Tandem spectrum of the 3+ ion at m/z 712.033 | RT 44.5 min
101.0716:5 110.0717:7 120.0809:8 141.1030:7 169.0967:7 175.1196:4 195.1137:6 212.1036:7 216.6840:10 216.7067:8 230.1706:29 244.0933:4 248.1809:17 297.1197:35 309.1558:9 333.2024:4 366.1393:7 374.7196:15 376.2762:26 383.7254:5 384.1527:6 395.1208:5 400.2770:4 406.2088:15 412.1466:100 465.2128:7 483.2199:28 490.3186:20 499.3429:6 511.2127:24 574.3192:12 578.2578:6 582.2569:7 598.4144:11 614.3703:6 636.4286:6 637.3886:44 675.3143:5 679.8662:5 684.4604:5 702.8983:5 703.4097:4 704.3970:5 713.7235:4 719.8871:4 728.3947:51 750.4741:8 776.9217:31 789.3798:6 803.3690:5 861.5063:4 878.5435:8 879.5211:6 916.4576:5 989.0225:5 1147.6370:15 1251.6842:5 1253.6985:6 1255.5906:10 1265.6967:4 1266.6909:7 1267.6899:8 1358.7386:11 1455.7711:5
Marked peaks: -
Candidates, best first: no reliable match
Measured neutral mass: 2133.077 Da

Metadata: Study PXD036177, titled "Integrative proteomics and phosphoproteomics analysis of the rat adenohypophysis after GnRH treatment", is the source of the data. This one is from Rattus norvegicus. Adenohypophysis lysed in 8 M urea, reduced, alkylated, trypsin digested, TMT labelled, high-pH reverse-phase fractionated, IMAC phosphopeptide enrichment; EASY-nLC 1200 nanoLC coupled to Q Exactive HF-X, DDA, MaxQuant. Sample details: material: adenohypophysis; multiplexed conditions: negative control and GnRH (gonadorelin) treated. The enzyme used for digestion was trypsin. Fragmentation technique: HCD.